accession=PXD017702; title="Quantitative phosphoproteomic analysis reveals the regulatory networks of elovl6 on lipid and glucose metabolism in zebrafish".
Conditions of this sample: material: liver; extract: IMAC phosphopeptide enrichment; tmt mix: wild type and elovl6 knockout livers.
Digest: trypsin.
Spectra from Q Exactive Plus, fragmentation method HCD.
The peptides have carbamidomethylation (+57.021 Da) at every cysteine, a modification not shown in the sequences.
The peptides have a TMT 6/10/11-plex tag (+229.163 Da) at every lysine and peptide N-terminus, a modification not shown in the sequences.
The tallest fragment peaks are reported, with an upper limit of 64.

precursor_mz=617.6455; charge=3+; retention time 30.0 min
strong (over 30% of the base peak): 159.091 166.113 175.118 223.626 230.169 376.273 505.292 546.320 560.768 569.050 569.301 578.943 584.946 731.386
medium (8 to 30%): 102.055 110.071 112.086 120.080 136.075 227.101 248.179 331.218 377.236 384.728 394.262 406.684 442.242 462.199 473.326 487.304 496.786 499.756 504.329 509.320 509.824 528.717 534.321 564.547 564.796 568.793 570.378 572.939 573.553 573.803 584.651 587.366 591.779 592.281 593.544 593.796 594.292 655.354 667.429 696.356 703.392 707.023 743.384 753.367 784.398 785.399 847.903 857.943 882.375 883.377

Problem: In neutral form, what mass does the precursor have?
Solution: The expression (m/z − 1.00728) × 3 evaluates to 1849.915 Da.

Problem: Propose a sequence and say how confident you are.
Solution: FQPEPYGLEDDRR
Estimated probability: 0.99

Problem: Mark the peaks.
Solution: immonium E 102.06; immonium R-NH3 112.09; immonium F 120.08; immonium Y 136.08; y2++ 166.11; y1 175.12; y3++ 223.63; tag ion 230.17; y2 331.22; b1 377.24; b2 505.29; y9++ 560.77; a4 703.39; b4 731.39

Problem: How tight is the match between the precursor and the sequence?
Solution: m/z calculated: 617.6460. Resulting error: -0.8 ppm.

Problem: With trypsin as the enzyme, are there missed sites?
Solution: Cleavage did not occur after R12; the total is 1.

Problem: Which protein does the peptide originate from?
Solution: ARVCF delta catenin family member b isoform X1 (arvcfb, A0A8M3B2J5), residues 325 to 337.

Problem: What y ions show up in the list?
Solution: y1, y2, y3 and y9.